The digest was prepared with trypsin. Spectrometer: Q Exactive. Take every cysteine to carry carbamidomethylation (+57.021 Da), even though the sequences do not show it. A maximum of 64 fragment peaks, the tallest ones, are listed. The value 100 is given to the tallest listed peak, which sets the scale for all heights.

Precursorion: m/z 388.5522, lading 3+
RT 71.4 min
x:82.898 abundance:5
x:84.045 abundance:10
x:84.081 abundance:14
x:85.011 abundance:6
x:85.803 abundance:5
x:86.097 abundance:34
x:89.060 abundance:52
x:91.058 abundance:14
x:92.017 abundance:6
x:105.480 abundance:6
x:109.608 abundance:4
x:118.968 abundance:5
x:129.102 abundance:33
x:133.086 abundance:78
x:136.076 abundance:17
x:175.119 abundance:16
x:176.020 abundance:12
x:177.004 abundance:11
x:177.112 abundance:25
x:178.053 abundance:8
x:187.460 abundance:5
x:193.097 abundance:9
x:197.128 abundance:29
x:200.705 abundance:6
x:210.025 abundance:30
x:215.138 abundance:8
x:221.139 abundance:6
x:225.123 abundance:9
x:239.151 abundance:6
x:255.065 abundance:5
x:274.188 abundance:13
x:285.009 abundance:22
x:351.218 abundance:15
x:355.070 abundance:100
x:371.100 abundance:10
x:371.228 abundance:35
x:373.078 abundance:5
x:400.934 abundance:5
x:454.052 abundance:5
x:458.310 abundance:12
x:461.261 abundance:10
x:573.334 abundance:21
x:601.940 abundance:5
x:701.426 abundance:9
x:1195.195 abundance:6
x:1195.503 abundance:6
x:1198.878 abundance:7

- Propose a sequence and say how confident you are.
  * ELGYKDALVR - 99%

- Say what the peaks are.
  84.045: imm. E-H2O, 84.081: imm. K-NH3, 86.097: imm. L/I, 136.076: imm. Y, 175.119: y_1, 215.138: a_2, 225.123: b_2-H2O, 274.188: y_2, 351.218: y_6^2+, 458.310: y_4, 461.261: y_8^2+, 573.334: y_5, 701.426: y_6

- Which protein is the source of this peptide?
  Uncharacterized protein (ECC02_003325, A0A7J6YAK2, Trypanosoma cruzi), residues 1105 to 1114 (other genes whose proteins hold it: 3).

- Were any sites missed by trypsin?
  1 found, after K5.

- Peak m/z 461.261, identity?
  mz=461.261; ion=y_8^2+; description=the last 8 residues (GYKDALVR), charge 2+

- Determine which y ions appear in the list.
  y1, y2, y4, y5, y6 and y8.